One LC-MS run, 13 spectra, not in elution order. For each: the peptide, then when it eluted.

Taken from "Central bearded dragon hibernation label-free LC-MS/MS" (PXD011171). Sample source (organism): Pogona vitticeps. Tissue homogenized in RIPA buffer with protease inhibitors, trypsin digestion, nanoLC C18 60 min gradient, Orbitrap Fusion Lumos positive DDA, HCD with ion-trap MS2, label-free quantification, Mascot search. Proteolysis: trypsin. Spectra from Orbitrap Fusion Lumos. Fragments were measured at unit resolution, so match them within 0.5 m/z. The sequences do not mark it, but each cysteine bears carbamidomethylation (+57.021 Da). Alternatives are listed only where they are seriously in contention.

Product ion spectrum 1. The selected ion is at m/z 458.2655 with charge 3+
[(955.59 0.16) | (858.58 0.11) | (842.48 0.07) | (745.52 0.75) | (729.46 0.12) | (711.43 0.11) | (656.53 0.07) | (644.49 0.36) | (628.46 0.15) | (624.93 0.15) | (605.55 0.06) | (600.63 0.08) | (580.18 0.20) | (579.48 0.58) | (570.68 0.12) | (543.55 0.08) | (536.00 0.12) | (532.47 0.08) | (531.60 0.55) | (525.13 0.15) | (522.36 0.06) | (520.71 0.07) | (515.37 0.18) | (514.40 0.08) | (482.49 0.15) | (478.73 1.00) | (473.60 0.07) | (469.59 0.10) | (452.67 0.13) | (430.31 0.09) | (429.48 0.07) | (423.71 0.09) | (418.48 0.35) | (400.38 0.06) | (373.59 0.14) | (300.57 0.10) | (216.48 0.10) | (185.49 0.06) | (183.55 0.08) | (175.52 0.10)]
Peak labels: {"y3": 418.48, "y4": 531.60, "y5": 644.49, "y6": 745.52, "y6 2+": 373.59, "y7": 858.58, "y9 2+": 536.00, "y10 2+": 579.48, "y11 3+": 429.48, "b2": 216.48, "b5": 515.37, "b6": 628.46, "b7": 729.46, "b8": 842.48, "y4-NH3": 514.40, "y10-H2O 2+": 570.68, "b7-H2O": 711.43, "b9-H2O 2+ or y8-H2O 2+": 469.59, "y8 2+ or b9 2+": 478.73, "b9 or y8": 955.59, "precursor-H2O 3+": 452.67, "y4 isotope": 532.47}
What it could be:
  SKSDPITLLKDR, probability 99%
RT (min): 45.2

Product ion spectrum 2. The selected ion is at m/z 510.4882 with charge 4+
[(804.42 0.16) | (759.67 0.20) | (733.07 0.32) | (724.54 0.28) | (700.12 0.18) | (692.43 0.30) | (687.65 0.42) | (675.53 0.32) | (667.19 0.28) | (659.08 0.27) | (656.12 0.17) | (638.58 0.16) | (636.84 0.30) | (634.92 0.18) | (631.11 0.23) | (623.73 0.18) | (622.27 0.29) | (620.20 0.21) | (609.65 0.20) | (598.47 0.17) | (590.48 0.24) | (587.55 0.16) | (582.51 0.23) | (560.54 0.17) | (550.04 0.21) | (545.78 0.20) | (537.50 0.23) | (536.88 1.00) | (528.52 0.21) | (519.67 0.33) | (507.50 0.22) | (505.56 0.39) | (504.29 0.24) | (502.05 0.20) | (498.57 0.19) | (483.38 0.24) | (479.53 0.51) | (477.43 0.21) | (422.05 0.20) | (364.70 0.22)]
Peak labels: {"y4": 477.43, "y5": 590.48, "y8 2+": 479.53, "y9 2+": 536.88, "y11 2+": 675.53, "y12 2+": 733.07, "b4": 504.29, "b7": 804.42}
What it could be:
  MKLMADNYDDDHLKSSR, probability 99%
RT (min): 41.3

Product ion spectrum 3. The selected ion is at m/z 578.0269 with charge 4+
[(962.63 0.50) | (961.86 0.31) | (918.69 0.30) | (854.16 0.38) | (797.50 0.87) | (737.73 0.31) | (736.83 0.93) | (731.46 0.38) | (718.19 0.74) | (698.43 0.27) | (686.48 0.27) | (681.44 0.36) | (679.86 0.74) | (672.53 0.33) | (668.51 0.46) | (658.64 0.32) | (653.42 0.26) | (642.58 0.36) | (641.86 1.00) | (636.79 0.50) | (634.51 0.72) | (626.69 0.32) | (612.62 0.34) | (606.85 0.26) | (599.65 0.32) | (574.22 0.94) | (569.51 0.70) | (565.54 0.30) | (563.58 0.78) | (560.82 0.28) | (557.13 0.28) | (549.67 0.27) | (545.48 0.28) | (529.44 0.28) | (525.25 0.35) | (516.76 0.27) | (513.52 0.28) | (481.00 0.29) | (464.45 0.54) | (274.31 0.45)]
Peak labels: {"y4": 464.45, "y5": 563.58, "y6": 634.51, "y7": 797.50, "y11 2+": 599.65, "y15 2+": 854.16, "y16 2+": 918.69, "b3": 274.31, "b10 2+": 557.13, "y5-H2O": 545.48}
What it could be:
  TGDLSEEDKHSNAKYAVSMAR, probability 99%
RT (min): 38.5

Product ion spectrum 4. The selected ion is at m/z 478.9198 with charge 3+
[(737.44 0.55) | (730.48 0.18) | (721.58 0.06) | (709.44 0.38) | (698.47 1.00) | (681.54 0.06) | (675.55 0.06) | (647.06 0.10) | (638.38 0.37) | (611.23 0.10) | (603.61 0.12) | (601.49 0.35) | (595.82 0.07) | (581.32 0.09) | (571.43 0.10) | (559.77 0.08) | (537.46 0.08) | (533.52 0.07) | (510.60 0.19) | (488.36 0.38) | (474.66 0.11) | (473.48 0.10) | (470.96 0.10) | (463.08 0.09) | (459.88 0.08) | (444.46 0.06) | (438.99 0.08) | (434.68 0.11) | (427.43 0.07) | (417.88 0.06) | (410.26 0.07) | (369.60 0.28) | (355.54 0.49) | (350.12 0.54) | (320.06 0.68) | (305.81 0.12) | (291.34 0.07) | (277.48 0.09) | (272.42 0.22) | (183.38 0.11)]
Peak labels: {"y4": 488.36, "y5": 601.49, "y6": 698.47, "y6 2+": 350.12, "b5": 581.32, "b5 2+": 291.34, "b6": 638.38, "b6 2+": 320.06, "b7": 737.44, "b7 2+": 369.60, "b8 2+": 417.88, "b9 2+": 474.66, "y6-NH3": 681.54}
What it could be:
  SAREHGVPLSEPR, probability 99%
RT (min): 34.8

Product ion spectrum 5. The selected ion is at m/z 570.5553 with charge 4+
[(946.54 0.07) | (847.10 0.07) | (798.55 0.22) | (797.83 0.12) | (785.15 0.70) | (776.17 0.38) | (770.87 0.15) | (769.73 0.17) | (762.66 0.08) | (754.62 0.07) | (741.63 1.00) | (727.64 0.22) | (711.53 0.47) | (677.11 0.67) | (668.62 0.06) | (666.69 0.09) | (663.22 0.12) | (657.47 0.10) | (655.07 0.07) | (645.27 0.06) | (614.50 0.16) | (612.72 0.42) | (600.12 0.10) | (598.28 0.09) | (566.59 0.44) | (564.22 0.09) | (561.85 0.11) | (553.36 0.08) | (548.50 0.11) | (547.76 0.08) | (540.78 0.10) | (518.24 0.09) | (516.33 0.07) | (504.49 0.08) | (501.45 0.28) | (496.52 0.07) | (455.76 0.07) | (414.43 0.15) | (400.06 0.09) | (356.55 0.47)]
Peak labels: {"y4": 414.43, "y5": 501.45, "y6": 614.50, "y7": 711.53, "y7 2+": 356.55, "y8": 798.55, "y8 2+": 400.06, "y18 3+": 657.47, "b10 2+": 547.76, "b11 2+": 612.72, "b12 2+": 677.11, "b13 2+": 741.63, "b14 2+": 785.15, "b14-H2O 2+": 776.17}
What it could be:
  GRPPIRTQTSEEESPISPLGK, probability 99%
RT (min): 42.5

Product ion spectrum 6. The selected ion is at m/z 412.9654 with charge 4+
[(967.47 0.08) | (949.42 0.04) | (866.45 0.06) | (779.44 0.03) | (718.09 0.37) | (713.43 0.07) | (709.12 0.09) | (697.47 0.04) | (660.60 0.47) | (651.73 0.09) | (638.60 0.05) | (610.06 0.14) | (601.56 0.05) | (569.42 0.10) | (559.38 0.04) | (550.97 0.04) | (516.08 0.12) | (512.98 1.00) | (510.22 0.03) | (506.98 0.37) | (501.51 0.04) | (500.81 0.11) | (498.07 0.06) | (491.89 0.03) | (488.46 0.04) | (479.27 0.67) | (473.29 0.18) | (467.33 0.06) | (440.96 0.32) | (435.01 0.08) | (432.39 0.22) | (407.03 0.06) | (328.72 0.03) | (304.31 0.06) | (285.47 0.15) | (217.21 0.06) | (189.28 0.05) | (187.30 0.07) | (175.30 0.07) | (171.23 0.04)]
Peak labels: {"y1": 175.30, "y2": 304.31, "y3": 432.39, "y4": 569.42, "y4 2+": 285.47, "y5 2+": 328.72, "y6": 713.43, "y9 2+": 559.38, "y10 2+": 610.06, "y11 2+": 660.60, "y11 3+": 440.96, "y12 2+": 718.09, "y12 3+": 479.27, "y13 3+": 512.98, "y11-H2O 2+": 651.73, "y12-H2O 2+": 709.12, "b9-H2O 2+": 488.46, "a2": 187.30, "y11-H2O 3+ or y11-NH3 3+": 435.01}
What it could be:
  LTDTTRFTGSHKER, probability 99%
RT (min): 32.6

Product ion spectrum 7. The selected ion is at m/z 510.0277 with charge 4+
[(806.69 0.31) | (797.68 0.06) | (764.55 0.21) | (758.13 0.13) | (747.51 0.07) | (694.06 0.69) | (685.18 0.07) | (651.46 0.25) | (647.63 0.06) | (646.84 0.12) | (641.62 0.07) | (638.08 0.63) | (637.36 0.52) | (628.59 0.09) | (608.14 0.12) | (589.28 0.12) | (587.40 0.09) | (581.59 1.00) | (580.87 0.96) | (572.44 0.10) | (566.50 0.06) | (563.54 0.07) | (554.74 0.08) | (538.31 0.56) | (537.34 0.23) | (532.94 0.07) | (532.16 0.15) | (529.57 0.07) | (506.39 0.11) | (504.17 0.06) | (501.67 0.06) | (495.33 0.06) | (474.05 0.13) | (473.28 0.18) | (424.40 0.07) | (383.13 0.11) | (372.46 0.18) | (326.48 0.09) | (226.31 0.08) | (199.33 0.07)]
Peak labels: {"y5": 587.40, "y6 2+": 372.46, "y9 2+": 537.34, "y10 2+": 580.87, "y11 2+": 637.36, "y12 2+": 694.06, "y13 2+": 758.13, "y14 2+": 806.69, "y17 3+": 646.84, "b6": 651.46, "b6 2+": 326.48, "b7": 764.55, "b7 2+": 383.13, "y11-H2O 2+": 628.59, "y14-H2O 2+": 797.68, "b5-NH3": 506.39, "b7-NH3": 747.51, "a5": 495.33, "y4-NH3 or y8 2+": 473.28}
What it could be:
  VKPTPQLLSQSDRPMSPR, probability 99%
RT (min): 42.9

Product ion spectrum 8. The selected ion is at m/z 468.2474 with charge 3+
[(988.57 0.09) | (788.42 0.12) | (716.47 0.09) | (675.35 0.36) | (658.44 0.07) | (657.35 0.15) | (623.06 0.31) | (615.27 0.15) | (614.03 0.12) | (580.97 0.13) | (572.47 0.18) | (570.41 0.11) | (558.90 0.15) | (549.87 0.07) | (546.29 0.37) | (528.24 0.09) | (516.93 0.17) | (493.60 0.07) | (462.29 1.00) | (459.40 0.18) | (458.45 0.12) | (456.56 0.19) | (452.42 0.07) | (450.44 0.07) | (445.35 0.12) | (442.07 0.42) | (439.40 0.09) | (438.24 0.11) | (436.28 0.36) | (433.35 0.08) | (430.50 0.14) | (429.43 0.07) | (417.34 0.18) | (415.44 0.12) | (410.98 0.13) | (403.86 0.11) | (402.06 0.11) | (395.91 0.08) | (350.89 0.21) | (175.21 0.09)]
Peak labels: {"y1": 175.21, "y3": 417.34, "y4": 546.29, "y5": 675.35, "y6": 788.42, "y7 2+": 459.40, "y8": 988.57, "y9 2+": 558.90, "y10 2+": 623.06, "b4": 415.44, "b8 2+": 429.43, "b9 2+": 493.60, "y4-H2O": 528.24, "y5-H2O": 657.35, "y7-H2O 2+": 450.44, "y9-H2O 2+": 549.87, "y10-H2O 2+": 614.03, "y11-H2O 3+": 433.35, "b6 or b11 2+": 615.27, "precursor-H2O 3+": 462.29}
What it could be:
  SAKKAELEENQR, probability 99%
RT (min): 28.0

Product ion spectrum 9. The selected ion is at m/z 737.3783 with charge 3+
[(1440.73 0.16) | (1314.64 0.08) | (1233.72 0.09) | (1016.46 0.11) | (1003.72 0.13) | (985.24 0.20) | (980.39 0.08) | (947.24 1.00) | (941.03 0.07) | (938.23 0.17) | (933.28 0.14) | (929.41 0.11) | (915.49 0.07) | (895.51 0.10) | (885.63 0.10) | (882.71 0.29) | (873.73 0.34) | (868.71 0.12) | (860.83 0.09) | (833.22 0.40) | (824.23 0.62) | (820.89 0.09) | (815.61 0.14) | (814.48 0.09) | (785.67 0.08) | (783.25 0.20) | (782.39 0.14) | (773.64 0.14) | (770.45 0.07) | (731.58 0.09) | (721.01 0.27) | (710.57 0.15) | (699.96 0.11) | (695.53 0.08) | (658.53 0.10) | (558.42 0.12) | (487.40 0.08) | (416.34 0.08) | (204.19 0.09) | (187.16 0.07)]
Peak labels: {"y4": 416.34, "y5": 487.40, "y7": 695.53, "y8": 782.39, "y9": 929.41, "y10": 1016.46, "y14": 1440.73, "y14 2+": 721.01, "y15 2+": 785.67, "y16 2+": 820.89, "y17 2+": 885.63, "y19 2+": 985.24, "y20 3+": 699.96, "b7": 770.45, "b9": 980.39, "y11 2+ or y6": 558.42, "precursor-H2O 3+": 731.58}
What it could be:
  LKAQEAEPLDVSFSHAAPSGR, probability 99%
RT (min): 47.3

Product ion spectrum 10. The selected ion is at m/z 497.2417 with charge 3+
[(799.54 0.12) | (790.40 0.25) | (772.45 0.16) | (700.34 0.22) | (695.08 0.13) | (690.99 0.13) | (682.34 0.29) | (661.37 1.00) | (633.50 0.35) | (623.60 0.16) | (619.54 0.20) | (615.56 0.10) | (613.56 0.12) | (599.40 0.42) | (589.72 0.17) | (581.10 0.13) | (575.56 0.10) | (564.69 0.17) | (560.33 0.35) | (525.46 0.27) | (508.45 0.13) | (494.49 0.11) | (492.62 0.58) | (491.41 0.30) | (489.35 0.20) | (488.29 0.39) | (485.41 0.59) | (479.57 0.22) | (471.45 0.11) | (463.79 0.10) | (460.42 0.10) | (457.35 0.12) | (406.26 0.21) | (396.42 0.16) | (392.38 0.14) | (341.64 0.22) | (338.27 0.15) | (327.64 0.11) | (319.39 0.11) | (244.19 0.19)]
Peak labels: {"y2": 244.19, "y5": 560.33, "y6": 661.37, "y7": 790.40, "y11 2+": 633.50, "b3": 338.27, "b4": 485.41, "b5": 599.40, "b6": 700.34, "y7-H2O": 772.45, "b6-H2O": 682.34, "b7-H2O 2+": 406.26, "precursor-H2O 3+": 491.41}
What it could be:
  HSLFNTETAMNPK, probability 99%
RT (min): 45.5

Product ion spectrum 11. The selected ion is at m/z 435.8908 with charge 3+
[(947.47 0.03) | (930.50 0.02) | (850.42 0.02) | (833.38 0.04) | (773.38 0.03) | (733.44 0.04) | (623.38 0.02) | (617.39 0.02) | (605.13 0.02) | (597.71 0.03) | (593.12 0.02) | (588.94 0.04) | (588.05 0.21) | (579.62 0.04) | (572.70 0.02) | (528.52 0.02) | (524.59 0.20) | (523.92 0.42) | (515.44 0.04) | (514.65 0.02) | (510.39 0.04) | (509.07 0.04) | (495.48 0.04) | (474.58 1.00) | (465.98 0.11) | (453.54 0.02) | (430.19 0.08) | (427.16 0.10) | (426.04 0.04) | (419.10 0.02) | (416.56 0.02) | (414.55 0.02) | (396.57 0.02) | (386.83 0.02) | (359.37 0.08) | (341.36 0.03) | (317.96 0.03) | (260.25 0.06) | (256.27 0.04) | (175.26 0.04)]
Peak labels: {"y1": 175.26, "y5 2+": 317.96, "y7": 850.42, "y7 2+": 426.04, "y8": 947.47, "y8 2+": 474.58, "y9 2+": 523.92, "y10 2+": 588.05, "b2": 260.25, "b3": 359.37, "b3-H2O": 341.36}
What it could be:
  MKVPSESSRER, probability 99%
RT (min): 31.6

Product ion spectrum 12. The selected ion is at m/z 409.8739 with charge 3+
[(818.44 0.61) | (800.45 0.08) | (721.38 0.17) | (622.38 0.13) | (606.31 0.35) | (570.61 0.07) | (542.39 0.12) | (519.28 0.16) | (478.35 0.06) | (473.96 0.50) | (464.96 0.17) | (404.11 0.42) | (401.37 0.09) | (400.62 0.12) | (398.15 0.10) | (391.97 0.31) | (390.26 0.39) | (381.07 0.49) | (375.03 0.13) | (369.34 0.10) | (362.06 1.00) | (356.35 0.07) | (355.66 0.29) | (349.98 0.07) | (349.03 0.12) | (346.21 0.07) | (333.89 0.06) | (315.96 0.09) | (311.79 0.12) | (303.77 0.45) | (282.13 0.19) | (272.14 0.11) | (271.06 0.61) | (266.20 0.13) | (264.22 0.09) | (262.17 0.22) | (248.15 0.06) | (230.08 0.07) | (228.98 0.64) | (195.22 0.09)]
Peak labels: {"y2": 262.17, "y3": 390.26, "y4": 519.28, "y5": 606.31, "y5 2+": 303.77, "y6": 721.38, "y7": 818.44, "y8 2+": 473.96, "y9 2+": 542.39, "y9 3+": 362.06, "y10 2+": 570.61, "y10 3+": 381.07, "b3": 282.13, "b6": 622.38, "b6 2+": 311.79, "b7 2+": 355.66, "y7-H2O": 800.45, "y8-H2O 2+": 464.96, "precursor-H2O 3+": 404.11}
What it could be:
  SGHKPDSEKSR, probability 99%
RT (min): 22.6

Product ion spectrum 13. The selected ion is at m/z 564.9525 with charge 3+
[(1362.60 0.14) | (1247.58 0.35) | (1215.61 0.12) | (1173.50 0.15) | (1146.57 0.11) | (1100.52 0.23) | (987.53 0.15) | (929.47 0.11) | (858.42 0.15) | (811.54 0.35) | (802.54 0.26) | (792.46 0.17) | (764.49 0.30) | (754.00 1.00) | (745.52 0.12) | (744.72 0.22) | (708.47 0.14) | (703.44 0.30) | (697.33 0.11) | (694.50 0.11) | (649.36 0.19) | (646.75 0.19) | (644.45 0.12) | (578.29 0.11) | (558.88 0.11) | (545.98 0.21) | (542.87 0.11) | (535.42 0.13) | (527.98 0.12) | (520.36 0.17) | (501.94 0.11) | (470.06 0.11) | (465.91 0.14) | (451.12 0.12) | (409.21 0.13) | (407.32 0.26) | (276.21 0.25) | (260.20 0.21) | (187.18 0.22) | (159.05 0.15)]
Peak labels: {"y2": 260.20, "y3": 407.32, "y4": 520.36, "y5": 649.36, "y6": 764.49, "y10 2+": 646.75, "y11 2+": 703.44, "y12 2+": 754.00, "y13 2+": 811.54, "b2": 187.18, "b8": 929.47, "b10": 1173.50, "y11-H2O 2+": 694.50, "y13-H2O 2+": 802.54, "b10-H2O 2+": 578.29, "b12-H2O 2+": 708.47, "a2": 159.05}
What it could be:
  ADTLRDQEDEIFKL, probability 99%
RT (min): 57.4